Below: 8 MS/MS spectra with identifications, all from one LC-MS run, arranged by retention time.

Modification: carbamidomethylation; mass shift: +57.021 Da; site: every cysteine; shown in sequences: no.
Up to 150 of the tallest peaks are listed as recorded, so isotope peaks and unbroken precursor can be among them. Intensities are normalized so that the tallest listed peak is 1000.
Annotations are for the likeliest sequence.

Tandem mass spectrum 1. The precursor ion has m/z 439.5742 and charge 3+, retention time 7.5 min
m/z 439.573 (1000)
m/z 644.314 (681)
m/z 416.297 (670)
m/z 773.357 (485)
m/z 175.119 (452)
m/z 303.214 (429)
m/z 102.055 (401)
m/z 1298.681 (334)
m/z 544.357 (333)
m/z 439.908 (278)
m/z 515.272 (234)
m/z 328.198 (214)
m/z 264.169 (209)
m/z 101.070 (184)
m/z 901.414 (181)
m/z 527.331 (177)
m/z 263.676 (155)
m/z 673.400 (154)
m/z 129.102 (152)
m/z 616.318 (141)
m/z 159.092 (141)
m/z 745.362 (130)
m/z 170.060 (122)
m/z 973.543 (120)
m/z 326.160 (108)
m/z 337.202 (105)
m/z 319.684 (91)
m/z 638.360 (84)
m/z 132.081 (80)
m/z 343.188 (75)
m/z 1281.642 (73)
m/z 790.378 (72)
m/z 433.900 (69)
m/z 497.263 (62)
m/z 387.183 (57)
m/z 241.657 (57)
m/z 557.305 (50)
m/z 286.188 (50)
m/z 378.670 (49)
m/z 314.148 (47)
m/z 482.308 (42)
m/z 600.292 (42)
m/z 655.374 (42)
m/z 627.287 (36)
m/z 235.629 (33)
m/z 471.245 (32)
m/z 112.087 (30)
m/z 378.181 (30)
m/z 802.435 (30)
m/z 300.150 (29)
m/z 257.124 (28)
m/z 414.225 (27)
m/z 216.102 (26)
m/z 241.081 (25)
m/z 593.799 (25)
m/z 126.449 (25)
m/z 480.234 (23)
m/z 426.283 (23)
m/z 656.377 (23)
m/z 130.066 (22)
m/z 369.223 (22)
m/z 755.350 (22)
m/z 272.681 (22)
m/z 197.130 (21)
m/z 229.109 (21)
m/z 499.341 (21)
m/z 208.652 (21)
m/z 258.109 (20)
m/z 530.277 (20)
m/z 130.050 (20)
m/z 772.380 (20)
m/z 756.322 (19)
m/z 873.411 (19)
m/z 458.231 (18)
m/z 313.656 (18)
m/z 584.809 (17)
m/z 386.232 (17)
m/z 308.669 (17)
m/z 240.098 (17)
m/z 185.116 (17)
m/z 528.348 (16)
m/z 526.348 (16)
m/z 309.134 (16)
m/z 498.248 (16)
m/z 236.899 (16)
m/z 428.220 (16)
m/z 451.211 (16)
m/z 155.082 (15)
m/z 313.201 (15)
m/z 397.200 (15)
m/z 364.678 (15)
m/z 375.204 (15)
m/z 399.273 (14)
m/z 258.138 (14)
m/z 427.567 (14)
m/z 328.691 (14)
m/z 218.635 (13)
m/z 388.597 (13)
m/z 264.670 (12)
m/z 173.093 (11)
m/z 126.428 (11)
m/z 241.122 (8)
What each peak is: y1 +R = 175.119, y2 +K = 303.214, y3 +I = 416.297, y3^2 = 208.652, y4 +Q = 544.357, y4^2 = 272.681, y5 +E = 673.400, y5^2 = 337.202, y6 +E = 802.435, b2 +WR = 343.188, b3 +A = 414.225, b4 +T = 515.272, b4^2 = 258.138, b5 +E = 644.314, b6 +E = 773.357, b6^2 = 387.183, b7 +Q = 901.414, b7^2 = 451.211, y2-NH3 = 286.188, y3-NH3 = 399.273, y4-H2O = 526.348, y4-NH3 = 527.331, y4-NH3^2 = 264.169, y5-H2O^2 = 328.198, y5-NH3^2 = 328.691, y9-NH3^2 = 557.305, b2-NH3 = 326.160, b3-NH3 = 397.200, b4-H2O = 497.263, b4-NH3 = 498.248, b5-NH3 = 627.287, b5-H2O^2 = 313.656, b5-NH3^2 = 314.148, b6-H2O = 755.350, b6-H2O^2 = 378.181, b6-NH3^2 = 378.670, a3 = 386.232, a5 = 616.318, a6 = 745.362, prec-NH3^3 = 433.900, prec^3 = 439.573, int. AT-H2O = 155.082, int. AT = 173.093, int. EQ-H2O = 240.098, int. EQ = 258.109, imm. Q = 101.070, imm. E = 102.055, imm. R-NH3 = 112.087, imm. W = 159.092, y4-NH3^2+i = 264.670, prec^3+i = 439.908
Sequences that fit: {"WRATEEQIKR": "confident"}
Backbone bonds with an ion: 8 of 9
Organism: Sordaria macrospora
Observed mass: 1315.701 Da

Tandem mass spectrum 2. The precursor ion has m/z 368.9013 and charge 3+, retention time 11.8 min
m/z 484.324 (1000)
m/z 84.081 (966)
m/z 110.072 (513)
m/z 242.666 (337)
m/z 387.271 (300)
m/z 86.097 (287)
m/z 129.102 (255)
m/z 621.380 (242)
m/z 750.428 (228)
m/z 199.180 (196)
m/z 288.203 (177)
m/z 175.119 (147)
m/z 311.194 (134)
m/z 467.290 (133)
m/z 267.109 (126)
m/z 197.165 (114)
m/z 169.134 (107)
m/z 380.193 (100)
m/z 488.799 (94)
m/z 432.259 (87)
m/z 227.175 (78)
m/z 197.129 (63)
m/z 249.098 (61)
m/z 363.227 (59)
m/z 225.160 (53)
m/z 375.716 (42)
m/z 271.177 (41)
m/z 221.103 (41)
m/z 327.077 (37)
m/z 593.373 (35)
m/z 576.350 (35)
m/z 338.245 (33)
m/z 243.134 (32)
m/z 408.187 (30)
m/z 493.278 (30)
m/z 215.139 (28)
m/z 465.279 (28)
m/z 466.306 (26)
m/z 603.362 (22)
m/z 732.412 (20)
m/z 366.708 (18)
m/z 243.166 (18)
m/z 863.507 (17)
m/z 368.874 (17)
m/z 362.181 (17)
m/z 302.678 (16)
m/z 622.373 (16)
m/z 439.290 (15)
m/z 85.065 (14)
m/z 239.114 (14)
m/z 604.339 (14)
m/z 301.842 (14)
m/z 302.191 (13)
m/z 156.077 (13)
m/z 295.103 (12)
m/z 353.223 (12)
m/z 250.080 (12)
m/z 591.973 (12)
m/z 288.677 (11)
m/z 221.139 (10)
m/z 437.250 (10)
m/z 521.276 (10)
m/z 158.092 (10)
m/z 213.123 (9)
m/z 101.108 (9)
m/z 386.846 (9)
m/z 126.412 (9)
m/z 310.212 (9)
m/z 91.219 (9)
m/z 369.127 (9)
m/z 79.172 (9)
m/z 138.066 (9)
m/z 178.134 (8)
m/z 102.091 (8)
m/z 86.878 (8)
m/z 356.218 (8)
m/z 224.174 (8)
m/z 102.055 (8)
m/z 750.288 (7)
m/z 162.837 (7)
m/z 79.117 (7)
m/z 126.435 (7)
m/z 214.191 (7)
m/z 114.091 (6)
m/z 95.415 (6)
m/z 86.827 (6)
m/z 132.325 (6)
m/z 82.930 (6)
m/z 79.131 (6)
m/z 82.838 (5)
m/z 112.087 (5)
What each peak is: y1 +R = 175.119, y2 +I = 288.203, y3 +V = 387.271, y4 +P = 484.324, y4^2 = 242.666, y6 +EH = 750.428, y6^2 = 375.716, y7 +I = 863.507, y7^2 = 432.259, y8^2 +L = 488.799, y1-NH3 = 158.092, y2-NH3 = 271.177, y6-H2O = 732.412, y6-H2O^2 = 366.708, b2-H2O = 224.174, b2-NH3 = 225.160, b3-NH3 = 338.245, b3-H2O^2 = 169.134, b4-H2O = 466.306, b4-NH3 = 467.290, b5-H2O = 603.362, b5-NH3 = 604.339, b5-NH3^2 = 302.678, a1 = 101.108, a2 = 214.191, prec-NH3^3 = 363.227, int. PV = 197.129, int. LI-CO = 199.180, int. IE-CO = 215.139, int. LI = 227.175, int. EH-CO = 239.114, int. IE = 243.134, int. EH-H2O = 249.098, int. EH = 267.109, int. PVI = 310.212, int. LIE = 356.218, int. IEH-H2O = 362.181, int. IEH = 380.193, int. LIEH = 493.278, imm. K-NH3 = 84.081, imm. L/I = 86.097, imm. E = 102.055, imm. H = 110.072, imm. R-NH3 = 112.087, y4^2+i = 243.166
Sequences that fit: {"KLIEHPVIR": "confident"}
Backbone bonds with an ion: 7 of 8
Organism: Sordaria macrospora
Observed mass: 1103.682 Da

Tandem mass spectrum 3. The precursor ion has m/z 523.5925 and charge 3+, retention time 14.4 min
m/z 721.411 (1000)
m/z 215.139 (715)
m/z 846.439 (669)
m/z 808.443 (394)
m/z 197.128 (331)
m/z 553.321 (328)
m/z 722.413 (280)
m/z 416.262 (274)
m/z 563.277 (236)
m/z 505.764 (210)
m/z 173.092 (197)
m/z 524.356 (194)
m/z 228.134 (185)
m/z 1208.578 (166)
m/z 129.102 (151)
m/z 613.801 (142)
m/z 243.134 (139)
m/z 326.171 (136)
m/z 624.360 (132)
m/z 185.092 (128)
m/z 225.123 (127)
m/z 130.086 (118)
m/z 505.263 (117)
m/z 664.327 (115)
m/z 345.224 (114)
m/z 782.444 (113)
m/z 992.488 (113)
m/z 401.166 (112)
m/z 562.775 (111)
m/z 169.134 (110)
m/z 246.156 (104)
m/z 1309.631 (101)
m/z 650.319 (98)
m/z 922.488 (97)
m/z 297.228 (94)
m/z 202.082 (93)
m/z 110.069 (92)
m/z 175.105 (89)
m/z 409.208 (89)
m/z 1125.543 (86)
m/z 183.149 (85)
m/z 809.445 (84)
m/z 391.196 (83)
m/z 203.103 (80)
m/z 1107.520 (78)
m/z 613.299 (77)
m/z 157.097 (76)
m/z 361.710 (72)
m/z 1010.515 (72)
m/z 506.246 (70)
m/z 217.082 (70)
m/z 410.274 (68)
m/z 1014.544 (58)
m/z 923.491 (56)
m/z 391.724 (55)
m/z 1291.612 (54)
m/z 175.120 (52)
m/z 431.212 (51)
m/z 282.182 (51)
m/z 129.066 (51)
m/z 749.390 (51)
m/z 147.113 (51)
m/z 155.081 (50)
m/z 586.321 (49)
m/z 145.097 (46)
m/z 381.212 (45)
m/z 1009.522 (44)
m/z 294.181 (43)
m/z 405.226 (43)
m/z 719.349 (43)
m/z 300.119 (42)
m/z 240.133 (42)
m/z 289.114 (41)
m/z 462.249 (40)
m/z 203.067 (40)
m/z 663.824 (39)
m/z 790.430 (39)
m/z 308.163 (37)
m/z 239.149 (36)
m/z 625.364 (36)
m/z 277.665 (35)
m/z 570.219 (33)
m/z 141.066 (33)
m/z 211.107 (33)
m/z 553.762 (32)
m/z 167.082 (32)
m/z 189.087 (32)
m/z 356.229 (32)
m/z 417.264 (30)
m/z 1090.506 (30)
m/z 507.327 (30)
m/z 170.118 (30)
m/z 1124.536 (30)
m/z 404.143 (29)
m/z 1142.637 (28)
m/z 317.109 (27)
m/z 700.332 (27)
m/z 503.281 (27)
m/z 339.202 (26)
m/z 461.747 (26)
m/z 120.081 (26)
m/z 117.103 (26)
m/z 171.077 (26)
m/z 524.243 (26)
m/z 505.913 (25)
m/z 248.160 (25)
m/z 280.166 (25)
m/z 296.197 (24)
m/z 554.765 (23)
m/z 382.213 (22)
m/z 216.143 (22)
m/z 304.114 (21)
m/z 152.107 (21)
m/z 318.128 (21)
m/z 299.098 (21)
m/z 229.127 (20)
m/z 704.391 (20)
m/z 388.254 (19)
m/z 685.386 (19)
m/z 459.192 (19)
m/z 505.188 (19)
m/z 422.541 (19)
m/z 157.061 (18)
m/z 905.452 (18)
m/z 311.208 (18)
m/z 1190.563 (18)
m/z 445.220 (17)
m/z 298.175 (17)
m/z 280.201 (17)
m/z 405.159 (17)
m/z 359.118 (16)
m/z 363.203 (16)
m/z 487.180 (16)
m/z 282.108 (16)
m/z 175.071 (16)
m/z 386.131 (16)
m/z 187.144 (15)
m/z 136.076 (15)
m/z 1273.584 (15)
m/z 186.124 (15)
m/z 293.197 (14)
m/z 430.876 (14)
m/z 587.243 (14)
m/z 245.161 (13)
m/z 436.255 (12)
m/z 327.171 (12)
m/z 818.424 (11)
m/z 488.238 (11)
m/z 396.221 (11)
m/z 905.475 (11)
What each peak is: y1 +R = 175.120, y2 +A = 246.156, y3 +V = 345.224, y4 +A = 416.262, y5 +H = 553.321, y6 +A = 624.360, y7 +P = 721.411, y8 +S = 808.443, y9 +N = 922.488, y9^2 = 461.747, y10 +S = 1009.522, y10^2 = 505.263, y11 +D = 1124.536, y11^2 = 562.775, y12^2 +T = 613.299, y13^2 +T = 663.824, b2 +EL = 243.134, y2-NH3 = 229.127, y7-NH3 = 704.391, y8-H2O = 790.430, y9-NH3 = 905.452, y10-NH3 = 992.488, y11-NH3 = 1107.520, b2-H2O = 225.123, b3-H2O = 326.171, a2 = 215.139, int. SP-CO = 157.097, int. SP-H2O = 167.082, int. DS-CO = 175.071, int. SP = 185.092, int. TD-CO = 189.087, int. SN = 202.082, int. DS = 203.067, int. TT = 203.103, int. TD = 217.082, int. SNS = 289.114, int. DSN-H2O = 299.098, int. TTD-H2O = 300.119, int. TDS = 304.114, int. DSN = 317.109, int. TTD = 318.128, int. DSNS = 404.143, int. TTDS = 405.159, int. LTTD = 431.212, imm. H = 110.069, a2+i = 216.143, b3-H2O+i = 327.171, y4+i = 417.264, y6+i = 625.364, y7+i = 722.413, y8+i = 809.445, y9+i = 923.491
Sequences that fit: {"ELTTDSNSPAHAVAR": "confident"}
Backbone bonds with an ion: 13 of 14
Organism: Sordaria macrospora
Observed mass: 1567.756 Da

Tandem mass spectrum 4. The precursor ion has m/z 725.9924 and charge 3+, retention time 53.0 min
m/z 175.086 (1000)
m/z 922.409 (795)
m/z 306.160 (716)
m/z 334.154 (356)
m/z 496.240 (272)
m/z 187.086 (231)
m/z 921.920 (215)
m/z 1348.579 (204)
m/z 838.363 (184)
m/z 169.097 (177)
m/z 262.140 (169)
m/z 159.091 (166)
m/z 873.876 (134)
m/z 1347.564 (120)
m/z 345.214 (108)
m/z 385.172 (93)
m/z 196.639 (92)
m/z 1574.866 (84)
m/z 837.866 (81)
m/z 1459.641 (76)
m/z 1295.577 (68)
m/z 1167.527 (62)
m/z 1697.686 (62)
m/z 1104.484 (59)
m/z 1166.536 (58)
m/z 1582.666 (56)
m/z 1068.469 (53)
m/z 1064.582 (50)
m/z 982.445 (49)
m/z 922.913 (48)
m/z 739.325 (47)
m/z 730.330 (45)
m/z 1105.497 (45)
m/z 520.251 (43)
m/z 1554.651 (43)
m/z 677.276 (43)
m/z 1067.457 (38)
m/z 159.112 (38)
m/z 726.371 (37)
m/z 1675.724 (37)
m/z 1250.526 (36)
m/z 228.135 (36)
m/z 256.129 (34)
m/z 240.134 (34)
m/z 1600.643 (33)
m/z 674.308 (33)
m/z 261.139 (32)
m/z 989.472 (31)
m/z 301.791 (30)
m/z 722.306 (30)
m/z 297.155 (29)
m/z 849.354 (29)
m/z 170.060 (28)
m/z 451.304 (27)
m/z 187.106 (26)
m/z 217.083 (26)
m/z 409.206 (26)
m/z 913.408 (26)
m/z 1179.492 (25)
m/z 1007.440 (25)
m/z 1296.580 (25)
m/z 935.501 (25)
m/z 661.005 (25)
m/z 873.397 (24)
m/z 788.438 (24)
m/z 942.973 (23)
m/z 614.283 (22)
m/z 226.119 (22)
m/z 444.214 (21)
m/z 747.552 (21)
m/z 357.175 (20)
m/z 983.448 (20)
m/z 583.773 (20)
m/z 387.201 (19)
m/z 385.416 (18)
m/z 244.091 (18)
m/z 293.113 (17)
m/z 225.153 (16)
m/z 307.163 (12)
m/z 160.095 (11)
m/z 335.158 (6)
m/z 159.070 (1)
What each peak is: y2 +DK = 262.140, y3 +F = 409.206, y4 +S = 496.240, y6 +QD = 739.325, y9 +GRD = 1067.457, y10^2 +V = 583.773, y11 +E = 1295.577, y14^2 +SEY = 837.866, y15^2 +A = 873.397, y16^2 +P = 921.920, b2 +FW = 334.154, b10 = 1166.536, y6-NH3 = 722.306, y16-NH3^2 = 913.408, a2 = 306.160, int. PAS = 256.129, int. PASE = 385.172, int. PASEYE = 677.276, imm. W = 159.091, imm. W+i = 160.095, a2+i = 307.163, b2+i = 335.158, y11+i = 1296.580
Sequences that fit: {"FWPASEYEVGRDQDSFDK": "confident"}
Backbone bonds with an ion: 11 of 17
Organism: Sordaria macrospora
Observed mass: 2174.955 Da

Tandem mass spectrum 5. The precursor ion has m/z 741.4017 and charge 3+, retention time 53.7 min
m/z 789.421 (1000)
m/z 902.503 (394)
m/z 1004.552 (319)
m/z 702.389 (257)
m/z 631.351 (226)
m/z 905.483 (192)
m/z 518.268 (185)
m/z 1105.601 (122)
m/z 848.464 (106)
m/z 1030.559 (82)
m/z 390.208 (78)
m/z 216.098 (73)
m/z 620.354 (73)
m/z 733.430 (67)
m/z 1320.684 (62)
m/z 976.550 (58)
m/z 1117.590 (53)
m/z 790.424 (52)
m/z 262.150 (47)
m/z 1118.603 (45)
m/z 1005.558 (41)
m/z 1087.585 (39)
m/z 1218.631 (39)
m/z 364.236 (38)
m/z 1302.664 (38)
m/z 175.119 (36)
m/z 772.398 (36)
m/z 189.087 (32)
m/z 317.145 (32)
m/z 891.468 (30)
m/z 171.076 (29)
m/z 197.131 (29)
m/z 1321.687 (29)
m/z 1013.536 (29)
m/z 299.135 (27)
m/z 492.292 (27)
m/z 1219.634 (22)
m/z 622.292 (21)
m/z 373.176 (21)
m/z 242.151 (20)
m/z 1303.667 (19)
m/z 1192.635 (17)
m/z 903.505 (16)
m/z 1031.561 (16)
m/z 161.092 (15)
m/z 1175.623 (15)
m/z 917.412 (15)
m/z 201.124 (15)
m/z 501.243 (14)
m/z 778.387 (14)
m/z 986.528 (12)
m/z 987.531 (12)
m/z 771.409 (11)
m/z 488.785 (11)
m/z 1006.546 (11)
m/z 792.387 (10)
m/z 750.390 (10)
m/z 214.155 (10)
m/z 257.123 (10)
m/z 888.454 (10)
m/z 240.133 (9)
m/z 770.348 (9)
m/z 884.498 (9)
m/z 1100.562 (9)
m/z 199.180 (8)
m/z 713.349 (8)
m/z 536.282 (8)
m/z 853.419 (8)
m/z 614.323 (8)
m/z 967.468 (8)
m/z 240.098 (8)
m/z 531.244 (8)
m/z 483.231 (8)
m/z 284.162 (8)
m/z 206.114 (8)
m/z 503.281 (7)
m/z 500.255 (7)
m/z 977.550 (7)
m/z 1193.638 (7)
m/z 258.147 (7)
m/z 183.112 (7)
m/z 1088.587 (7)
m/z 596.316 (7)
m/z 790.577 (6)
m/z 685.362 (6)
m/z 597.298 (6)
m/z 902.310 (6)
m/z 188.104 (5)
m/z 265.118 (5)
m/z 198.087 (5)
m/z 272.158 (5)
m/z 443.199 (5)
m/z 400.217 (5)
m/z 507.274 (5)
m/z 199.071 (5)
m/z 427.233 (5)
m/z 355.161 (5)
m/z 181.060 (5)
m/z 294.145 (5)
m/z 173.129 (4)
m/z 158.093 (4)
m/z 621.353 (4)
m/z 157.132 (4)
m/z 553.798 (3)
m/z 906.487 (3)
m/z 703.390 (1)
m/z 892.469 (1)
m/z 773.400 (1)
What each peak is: y1 +R = 175.119, y2 +S = 262.150, y3 +Q = 390.208, y4 +Q = 518.268, y5 +L = 631.351, y6 +A = 702.389, y7 +S = 789.421, y8 +I = 902.503, y9 +Q = 1030.559, y10 +S = 1117.590, y11 +T = 1218.631, b3 +LLH = 364.236, b4 +Q = 492.292, b5 +Q = 620.354, b6 +L = 733.430, b7 +D = 848.464, b8 +G = 905.483, b9 +V = 1004.552, b10 +T = 1105.601, b11 +S = 1192.635, b12 +Q = 1320.684, y1-NH3 = 158.093, y3-NH3 = 373.176, y4-H2O = 500.255, y4-NH3 = 501.243, y5-NH3 = 614.323, y6-NH3 = 685.362, y7-H2O = 771.409, y7-NH3 = 772.398, y8-H2O = 884.498, y9-NH3 = 1013.536, y9-NH3^2 = 507.274, y10-NH3 = 1100.562, b8-NH3 = 888.454, b9-H2O = 986.528, b10-H2O = 1087.585, b11-NH3 = 1175.623, b12-H2O = 1302.664, a2 = 199.180, a9 = 976.550, int. TS-CO = 161.092, int. TS-H2O = 171.076, int. VT-CO = 173.129, int. VT-H2O = 183.112, int. SQ-CO = 188.104, int. TS = 189.087, int. SQ-H2O = 198.087, int. VT = 201.124, int. QL-CO = 214.155, int. SQ = 216.098, int. QL = 242.151, int. QQ = 257.123, int. ISA = 272.158, int. TSQ-H2O = 299.135, int. TSQ = 317.145, int. QISA = 400.217, b5+i = 621.353, y6+i = 703.390, y7-NH3+i = 773.400, y7+i = 790.424, y8+i = 903.505, b8+i = 906.487, a9+i = 977.550, b9-H2O+i = 987.531, b9+i = 1005.558, y9+i = 1031.561, b10-H2O+i = 1088.587, b11+i = 1193.638, y11+i = 1219.634, b12-H2O+i = 1303.667, b12+i = 1321.687
Sequences that fit: {"LLHQQLDGVTSQISALQQSR": "confident"}
Backbone bonds with an ion: 17 of 19
Organism: Sordaria macrospora
Observed mass: 2221.183 Da
Probable co-eluting peptide: SEEKPAAFSSSSVFSM(ox)FGGGAK [z=3] - y6 = 536.282, b7 = 713.349, y8 = 770.348, y9 = 917.412

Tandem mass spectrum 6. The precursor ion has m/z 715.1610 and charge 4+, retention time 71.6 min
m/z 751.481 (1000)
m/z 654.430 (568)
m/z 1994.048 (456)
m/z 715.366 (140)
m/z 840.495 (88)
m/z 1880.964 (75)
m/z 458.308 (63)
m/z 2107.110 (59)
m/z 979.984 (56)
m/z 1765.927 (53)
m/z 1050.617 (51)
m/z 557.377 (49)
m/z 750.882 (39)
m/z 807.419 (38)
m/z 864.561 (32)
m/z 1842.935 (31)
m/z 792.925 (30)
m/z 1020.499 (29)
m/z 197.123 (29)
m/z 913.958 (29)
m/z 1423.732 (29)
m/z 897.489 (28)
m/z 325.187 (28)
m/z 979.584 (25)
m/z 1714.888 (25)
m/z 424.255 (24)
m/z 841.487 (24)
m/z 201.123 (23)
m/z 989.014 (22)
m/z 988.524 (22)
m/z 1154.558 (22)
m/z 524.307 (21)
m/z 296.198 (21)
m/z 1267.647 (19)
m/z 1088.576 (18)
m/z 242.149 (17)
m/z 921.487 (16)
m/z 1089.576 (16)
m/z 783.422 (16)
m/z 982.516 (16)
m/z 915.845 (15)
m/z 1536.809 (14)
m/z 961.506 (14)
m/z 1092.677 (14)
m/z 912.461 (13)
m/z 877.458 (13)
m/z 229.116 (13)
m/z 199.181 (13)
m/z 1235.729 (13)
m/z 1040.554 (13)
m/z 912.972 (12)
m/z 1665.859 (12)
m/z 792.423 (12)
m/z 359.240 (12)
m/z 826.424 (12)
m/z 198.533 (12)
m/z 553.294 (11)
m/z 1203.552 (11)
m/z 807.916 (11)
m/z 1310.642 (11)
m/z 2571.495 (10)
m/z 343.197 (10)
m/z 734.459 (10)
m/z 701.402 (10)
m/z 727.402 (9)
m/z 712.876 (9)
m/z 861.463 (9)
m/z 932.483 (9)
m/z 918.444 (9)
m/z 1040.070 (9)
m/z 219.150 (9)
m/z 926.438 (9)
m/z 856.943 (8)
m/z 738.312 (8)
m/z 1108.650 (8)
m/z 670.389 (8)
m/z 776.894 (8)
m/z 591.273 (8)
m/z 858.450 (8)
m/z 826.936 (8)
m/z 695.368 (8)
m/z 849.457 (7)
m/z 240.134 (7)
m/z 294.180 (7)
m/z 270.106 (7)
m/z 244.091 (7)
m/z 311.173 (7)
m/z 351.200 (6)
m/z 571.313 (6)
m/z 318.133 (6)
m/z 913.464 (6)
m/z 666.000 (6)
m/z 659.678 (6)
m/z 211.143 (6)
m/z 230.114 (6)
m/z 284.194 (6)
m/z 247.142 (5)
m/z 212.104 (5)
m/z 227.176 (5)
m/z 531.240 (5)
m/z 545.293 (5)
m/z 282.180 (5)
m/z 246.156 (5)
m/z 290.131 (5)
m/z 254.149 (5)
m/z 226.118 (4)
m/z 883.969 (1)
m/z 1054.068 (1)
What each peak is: y2 +AR = 246.156, y3 +L = 359.240, y4 +V = 458.308, y5 +V = 557.377, y6 +P = 654.430, y7 +P = 751.481, y8 +L = 864.561, y9 +D = 979.584, y10 +L = 1092.677, b3 +LGA = 242.149, b4 +T = 343.197, b6 +VE = 571.313, b8 +LR = 840.495, b10 +PL = 1050.617, b12 +GK = 1235.729, b17 = 1765.927, b19 +LD = 1994.048, b20 +L = 2107.110, b20^2 = 1054.068, y7-NH3 = 734.459, b4-H2O = 325.187, b5-H2O = 424.255, b6-H2O = 553.294, b19-H2O^2 = 988.524, int. TV = 201.123, int. PL = 211.143, int. GAT-H2O = 212.104, int. VE = 229.116, int. GAT = 230.114, int. VLA = 284.194, int. PPV = 294.180, int. PVV = 296.198
Sequences that fit: {"LGATVELRPLGKQEGTDLDLPPVVLAR": "confident"}
Backbone bonds with an ion: 15 of 26
Organism: Sordaria macrospora
Observed mass: 2856.615 Da

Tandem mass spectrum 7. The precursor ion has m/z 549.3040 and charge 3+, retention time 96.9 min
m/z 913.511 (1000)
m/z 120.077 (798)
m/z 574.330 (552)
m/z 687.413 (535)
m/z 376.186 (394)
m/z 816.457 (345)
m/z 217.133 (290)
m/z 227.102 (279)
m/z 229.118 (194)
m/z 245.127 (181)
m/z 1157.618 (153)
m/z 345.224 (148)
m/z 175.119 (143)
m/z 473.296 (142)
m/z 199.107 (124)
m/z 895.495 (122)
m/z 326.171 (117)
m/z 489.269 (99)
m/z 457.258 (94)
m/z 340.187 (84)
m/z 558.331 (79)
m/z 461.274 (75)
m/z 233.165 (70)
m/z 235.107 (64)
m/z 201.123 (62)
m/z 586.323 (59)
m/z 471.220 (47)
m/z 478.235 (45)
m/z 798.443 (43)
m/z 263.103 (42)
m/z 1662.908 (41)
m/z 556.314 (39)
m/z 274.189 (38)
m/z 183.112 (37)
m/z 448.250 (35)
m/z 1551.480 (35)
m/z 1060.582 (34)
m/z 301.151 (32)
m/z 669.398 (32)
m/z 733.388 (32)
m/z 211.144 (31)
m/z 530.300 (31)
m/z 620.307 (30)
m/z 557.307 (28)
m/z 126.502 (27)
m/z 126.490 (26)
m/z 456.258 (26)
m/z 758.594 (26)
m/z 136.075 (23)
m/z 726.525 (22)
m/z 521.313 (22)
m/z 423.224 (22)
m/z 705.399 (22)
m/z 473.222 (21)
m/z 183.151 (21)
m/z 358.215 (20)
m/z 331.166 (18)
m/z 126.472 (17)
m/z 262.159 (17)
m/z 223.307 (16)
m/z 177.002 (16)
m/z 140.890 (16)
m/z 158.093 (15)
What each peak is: y1 +R = 175.119, y2 +V = 274.189, y3 +A = 345.224, y5 +TQ = 574.330, y6 +L = 687.413, y7 +E = 816.457, y8 +P = 913.511, y8^2 = 457.258, y9 +F = 1060.582, b2 +LD = 229.118, b3 +F = 376.186, b4 +L = 489.269, b5 +P = 586.323, b6 +F = 733.388, y1-NH3 = 158.093, y4-NH3 = 456.258, y5-H2O = 556.314, y5-NH3 = 557.307, y6-H2O = 669.398, y7-H2O = 798.443, y8-H2O = 895.495, y8-H2O^2 = 448.250, a2 = 201.123, a4 = 461.274, a5 = 558.331, a6 = 705.399, int. LP-CO = 183.151, int. PE-CO = 199.107, int. LP = 211.144, int. PF-CO = 217.133, int. PE = 227.102, int. DF-CO = 235.107, int. PF = 245.127, int. DF = 263.103, int. TQA = 301.151, int. PEL = 340.187, int. FLP = 358.215, int. PFPE = 471.220
Sequences that fit: {"LDFLPFPELTQAVR": "confident"}
Backbone bonds with an ion: 11 of 13
Observed mass: 1644.890 Da

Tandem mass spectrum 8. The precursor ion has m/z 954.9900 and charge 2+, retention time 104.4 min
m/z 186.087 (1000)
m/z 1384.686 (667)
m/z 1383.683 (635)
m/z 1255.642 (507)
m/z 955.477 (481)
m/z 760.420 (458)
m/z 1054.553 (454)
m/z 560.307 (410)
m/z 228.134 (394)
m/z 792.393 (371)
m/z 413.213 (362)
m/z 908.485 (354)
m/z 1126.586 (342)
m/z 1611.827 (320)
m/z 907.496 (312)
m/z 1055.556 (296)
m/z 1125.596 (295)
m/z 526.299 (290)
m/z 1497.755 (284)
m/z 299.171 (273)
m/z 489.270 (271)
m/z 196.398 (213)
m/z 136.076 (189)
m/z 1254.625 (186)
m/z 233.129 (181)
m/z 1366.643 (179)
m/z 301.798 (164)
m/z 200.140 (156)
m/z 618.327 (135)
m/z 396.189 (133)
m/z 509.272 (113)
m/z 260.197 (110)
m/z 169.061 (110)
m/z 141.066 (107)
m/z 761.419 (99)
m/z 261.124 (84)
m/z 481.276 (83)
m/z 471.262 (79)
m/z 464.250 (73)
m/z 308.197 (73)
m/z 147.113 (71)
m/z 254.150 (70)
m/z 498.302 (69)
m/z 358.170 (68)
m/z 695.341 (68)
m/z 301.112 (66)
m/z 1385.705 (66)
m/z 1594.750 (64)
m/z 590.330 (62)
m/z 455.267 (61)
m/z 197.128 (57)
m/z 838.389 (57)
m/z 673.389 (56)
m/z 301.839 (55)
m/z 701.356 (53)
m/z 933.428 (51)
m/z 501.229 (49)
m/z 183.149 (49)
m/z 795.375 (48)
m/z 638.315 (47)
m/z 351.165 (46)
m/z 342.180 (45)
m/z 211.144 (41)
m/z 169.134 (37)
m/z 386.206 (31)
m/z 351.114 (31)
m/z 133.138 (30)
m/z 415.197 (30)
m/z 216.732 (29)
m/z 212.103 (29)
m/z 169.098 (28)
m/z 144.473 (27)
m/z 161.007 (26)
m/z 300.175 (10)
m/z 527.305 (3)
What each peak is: y1 +K = 147.113, y2 +I = 260.197, y4 +ND = 489.270, y5 +A = 560.307, y6 +L = 673.389, y7 +S = 760.420, y8 +F = 907.496, y9 +F = 1054.553, y10 +A = 1125.596, y11 +E = 1254.625, y12 +E = 1383.683, b2 +AN = 186.087, b3 +I = 299.171, b4 +N = 413.213, b5 +I = 526.299, y4-H2O = 471.262, y12-NH3 = 1366.643, b2-NH3 = 169.061, b4-NH3 = 396.189, b5-NH3 = 509.272, b6-NH3 = 638.315, b8-NH3 = 838.389, a5 = 498.302, int. NI-CO = 200.140, int. NI = 228.134, int. AND = 301.112, int. NIN = 342.180, int. SLAN = 386.206, b3+i = 300.175, b5+i = 527.305, y7+i = 761.419, y9+i = 1055.556, y12+i = 1384.686
Sequences that fit: {"ANINIEEAFFSLANDIK": "confident"}
Backbone bonds with an ion: 14 of 16
Organism: Sordaria macrospora
Observed mass: 1907.965 Da

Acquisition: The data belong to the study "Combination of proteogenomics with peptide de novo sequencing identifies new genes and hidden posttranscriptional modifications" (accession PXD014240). Species: Sordaria macrospora. Sample details: strain: R19027 (wild type); genotype: wild type; genome: PRJNA391581; material: mycelium; time: 7 days; medium: BMM liquid medium; method: trypsin digestion, pH 8. Proteins were digested with trypsin.